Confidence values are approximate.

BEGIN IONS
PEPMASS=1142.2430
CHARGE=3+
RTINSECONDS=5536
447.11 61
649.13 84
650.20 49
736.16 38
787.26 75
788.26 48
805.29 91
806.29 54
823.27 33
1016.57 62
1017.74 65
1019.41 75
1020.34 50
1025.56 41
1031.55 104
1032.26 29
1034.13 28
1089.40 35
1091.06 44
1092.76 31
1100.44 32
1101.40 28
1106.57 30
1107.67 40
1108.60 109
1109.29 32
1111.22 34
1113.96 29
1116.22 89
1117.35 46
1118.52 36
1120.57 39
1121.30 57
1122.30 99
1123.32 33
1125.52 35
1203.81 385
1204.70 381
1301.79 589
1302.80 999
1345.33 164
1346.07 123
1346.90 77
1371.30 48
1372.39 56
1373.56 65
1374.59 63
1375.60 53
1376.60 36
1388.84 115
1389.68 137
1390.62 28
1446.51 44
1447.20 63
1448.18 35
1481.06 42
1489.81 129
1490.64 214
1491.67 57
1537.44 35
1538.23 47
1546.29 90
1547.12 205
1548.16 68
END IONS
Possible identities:
- [Carbamidomethyl]-YILSDSSPVPEFPLAYLTSENRDVWAELR (tentative)
Fragment matches:
y20++: 1203.81
y22++: 1301.79
y23++: 1345.33
y24++: 1388.84
y26++: 1489.81
y27++: 1546.29
y27+++: 1031.55
b3: 447.11
b5: 649.13
b6: 736.16
b7: 823.27
b9: 1019.41
b10: 1116.22
b7-H2O: 805.29
b7-H2O 13C: 806.29
b9 13C: 1020.34
b10 13C: 1117.35

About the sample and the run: Recorded for this sample: material: liver. Digestion: trypsin. The fragmentation method was CID. Fragment tolerance: 0.5 m/z.